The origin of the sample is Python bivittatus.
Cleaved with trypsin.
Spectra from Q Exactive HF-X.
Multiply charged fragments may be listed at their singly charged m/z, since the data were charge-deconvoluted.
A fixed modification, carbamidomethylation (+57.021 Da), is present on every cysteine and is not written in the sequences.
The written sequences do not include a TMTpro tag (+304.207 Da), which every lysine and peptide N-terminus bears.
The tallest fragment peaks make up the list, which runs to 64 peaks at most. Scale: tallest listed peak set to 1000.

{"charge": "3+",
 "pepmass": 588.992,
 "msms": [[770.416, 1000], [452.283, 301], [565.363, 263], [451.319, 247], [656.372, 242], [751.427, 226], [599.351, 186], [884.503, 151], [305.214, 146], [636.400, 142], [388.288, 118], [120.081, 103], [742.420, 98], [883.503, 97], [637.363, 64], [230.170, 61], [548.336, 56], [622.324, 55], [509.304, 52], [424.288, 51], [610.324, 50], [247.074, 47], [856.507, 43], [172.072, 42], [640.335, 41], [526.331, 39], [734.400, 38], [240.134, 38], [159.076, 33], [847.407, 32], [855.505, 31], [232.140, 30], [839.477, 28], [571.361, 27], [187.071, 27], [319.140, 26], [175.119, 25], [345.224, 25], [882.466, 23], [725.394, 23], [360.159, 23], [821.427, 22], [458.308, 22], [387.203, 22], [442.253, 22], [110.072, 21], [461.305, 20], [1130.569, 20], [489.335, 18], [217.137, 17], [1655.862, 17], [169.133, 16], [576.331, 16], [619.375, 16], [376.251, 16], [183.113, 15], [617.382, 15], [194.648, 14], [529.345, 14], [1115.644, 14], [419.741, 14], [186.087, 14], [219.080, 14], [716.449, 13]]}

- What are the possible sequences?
    FFGNLMDANK	very high

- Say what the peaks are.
  immonium F 120.081 | internal DA-28 159.076 | internal GN 172.072 | internal AN 186.087 | internal DA 187.071 | internal MD-28 219.080 | internal MD 247.074 | whole tag 305.214 | internal FGN 319.140 | internal LMD 360.159 | a_1 424.288 | y_1 451.319 | b_1 452.283 | y_2-17 548.336 | y_2 565.363 | a_2 571.361 | b_2 599.351 | y_3-17 619.375 | y_3 636.400 | b_3 656.372 | y_4-17 734.400 | a_4 742.420 | y_4 751.427 | b_4 770.416 | a_5 855.505 | y_5 882.466 | b_5 883.503

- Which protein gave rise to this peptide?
  Phosphoglucomutase-1 (PGM1, A0A9F2PLB6), residues 361 to 370.